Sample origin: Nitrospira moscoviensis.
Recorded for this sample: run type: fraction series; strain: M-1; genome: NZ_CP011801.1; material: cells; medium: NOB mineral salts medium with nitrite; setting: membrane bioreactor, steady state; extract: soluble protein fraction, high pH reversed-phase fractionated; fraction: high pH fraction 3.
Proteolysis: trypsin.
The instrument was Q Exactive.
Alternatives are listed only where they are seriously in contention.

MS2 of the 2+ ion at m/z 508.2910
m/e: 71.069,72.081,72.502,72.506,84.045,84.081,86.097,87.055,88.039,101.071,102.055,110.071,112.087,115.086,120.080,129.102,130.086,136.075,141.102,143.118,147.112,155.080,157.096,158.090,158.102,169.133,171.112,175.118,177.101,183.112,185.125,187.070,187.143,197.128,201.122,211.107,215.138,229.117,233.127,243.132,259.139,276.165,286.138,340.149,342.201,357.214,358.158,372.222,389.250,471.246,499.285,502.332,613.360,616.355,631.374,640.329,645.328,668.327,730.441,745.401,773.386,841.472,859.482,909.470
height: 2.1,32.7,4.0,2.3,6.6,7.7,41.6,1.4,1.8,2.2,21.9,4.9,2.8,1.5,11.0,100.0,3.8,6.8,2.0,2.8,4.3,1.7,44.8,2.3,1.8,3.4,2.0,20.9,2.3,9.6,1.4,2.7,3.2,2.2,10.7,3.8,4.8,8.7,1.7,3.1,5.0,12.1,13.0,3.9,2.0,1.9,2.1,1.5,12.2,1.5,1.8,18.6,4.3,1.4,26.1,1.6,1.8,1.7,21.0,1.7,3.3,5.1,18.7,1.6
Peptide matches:
1. GVEVELLTR 99%
Modified residues: none
Molecular formula: C44H78N12O15
Matched intensity: 82%
Source protein: Chromosome partition protein Smc (smc, A0A0K2G869)
Protein positions: 235-243
Precursor neutral mass: 1014.567 Da
Interpreted peaks: 72.081 V immonium, 84.045 E-18 immonium, 86.097 L/I immonium, 102.055 E immonium, 112.087 R-17 immonium, 129.102 a2, 157.096 b2, 158.090 y1-17, 158.102 b2+i, 175.118 y1, 187.143 internal LT-28, 197.128 internal LT-18, 201.122 internal VE-28, 211.107 internal VE-18, 215.138 internal LT, 229.117 internal VE, 243.132 internal EL, 259.139 y2-17, 276.165 y2, 286.138 b3, 340.149 internal EVE-18, 342.201 internal VEL, 357.214 y6-17^2, 358.158 internal EVE, 372.222 y3-17, 389.250 y3, 471.246 internal EVEL, 499.285 parent-18^2, 502.332 y4, 613.360 y5-18, 631.374 y5, 730.441 y6, 859.482 y7